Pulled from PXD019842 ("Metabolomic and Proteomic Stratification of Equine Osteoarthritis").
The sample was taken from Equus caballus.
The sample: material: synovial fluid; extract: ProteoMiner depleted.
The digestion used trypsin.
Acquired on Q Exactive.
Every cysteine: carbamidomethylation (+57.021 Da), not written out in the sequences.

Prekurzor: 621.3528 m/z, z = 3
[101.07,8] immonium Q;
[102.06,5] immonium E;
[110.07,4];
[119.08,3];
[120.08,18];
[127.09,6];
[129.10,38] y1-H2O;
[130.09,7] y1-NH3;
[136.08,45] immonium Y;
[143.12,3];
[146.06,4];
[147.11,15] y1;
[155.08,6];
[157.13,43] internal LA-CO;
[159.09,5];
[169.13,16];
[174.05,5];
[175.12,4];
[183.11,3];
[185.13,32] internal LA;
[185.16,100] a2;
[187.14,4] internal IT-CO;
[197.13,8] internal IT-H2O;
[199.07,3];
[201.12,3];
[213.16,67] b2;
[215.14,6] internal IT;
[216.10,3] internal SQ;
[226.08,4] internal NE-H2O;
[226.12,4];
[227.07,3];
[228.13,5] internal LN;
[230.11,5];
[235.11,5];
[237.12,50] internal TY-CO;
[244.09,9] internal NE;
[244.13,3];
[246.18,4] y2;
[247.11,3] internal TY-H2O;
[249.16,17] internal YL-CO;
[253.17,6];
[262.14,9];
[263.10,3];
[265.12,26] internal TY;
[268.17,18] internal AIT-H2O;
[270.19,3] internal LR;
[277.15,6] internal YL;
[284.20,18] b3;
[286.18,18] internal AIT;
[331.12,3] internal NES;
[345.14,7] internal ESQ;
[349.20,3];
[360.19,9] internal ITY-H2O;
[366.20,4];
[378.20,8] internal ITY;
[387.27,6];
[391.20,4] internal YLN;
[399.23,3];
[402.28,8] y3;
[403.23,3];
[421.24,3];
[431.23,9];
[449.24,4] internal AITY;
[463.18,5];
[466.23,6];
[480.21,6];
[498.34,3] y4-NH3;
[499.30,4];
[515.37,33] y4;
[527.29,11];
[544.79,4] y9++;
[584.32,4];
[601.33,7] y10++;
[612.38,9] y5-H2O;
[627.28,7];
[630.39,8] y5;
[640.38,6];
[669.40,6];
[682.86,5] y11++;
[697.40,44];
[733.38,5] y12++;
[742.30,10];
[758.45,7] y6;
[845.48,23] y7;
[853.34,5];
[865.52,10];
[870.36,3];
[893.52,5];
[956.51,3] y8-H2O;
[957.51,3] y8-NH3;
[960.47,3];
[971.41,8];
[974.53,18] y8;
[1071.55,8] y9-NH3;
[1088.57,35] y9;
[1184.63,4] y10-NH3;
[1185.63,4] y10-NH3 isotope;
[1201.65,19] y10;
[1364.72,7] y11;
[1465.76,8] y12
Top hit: VLAITYLNESQDLRVK, 0.99
Modified residues: none | Intensity explained: 74% | Source protein: Histidine-rich glycoprotein (hrg, A0A915VF08) | Location: 110-125 | Species: Equus caballus | Neutral mass: 1861.037 Da | Order not shown by the fragments: V1-L2